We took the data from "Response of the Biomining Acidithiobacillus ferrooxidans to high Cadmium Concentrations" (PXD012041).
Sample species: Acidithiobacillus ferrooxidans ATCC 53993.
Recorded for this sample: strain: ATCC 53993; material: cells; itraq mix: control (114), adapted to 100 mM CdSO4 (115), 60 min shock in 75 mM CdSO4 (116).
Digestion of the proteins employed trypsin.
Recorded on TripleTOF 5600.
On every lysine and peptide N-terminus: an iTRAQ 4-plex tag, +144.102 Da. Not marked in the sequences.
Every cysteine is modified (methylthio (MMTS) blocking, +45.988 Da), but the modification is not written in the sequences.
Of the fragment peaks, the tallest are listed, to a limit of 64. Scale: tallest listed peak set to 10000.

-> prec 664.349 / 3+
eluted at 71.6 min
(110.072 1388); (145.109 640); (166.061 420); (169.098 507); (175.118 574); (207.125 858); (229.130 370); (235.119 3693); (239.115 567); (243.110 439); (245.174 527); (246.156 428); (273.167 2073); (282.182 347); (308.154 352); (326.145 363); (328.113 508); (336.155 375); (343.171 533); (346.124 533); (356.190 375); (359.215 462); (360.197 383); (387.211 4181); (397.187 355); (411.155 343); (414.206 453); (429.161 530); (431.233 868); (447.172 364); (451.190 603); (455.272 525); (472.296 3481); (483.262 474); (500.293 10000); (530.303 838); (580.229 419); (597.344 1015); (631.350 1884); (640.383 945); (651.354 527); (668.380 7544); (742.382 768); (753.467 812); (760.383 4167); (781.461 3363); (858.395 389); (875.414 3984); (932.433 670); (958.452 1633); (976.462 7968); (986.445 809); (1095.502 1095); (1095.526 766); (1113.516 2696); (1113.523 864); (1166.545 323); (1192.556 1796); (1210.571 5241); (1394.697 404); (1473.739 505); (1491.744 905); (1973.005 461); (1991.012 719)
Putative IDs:
1. QNLPALPHTDETVANAR, probability 99%
PTMs: only the fixed ones
Theoretical neutral mass: 1990.0354 Da
Neutral mass: 1990.025 Da
Order not fixed by the main ion series: none
Assigned peaks: 110.072 imm(H), 145.109 cleaved tag, 175.118 y1, 207.125 int PH-CO, 229.130 y2-NH3, 235.119 int PH, 239.115 int HT, 245.174 a1, 246.156 y2, 273.167 b1, 282.182 int LPA, 328.113 int TDE-H2O, 343.171 y3-NH3, 346.124 int TDE, 356.190 int VANA, 359.215 a2, 360.197 y3, 387.211 b2, 414.206 y4-NH3, 431.233 y4, 447.172 int TDET, 451.190 int PHTD, 472.296 a3, 483.262 b3-NH3, 500.293 b3, 530.303 y5, 580.229 int PHTDE, 597.344 b4, 631.350 y6, 640.383 a5, 651.354 b5-NH3, 668.380 b5, 742.382 y7-H2O, 753.467 a6, 760.383 y7, 781.461 b6, 858.395 y8-NH3, 875.414 y8, 958.452 y9-H2O, 976.462 y9, 1095.526 y10-H2O, 1113.523 y10, 1192.556 y11-H2O, 1210.571 y11, 1394.697 y13, 1473.739 y14-H2O, 1491.744 y14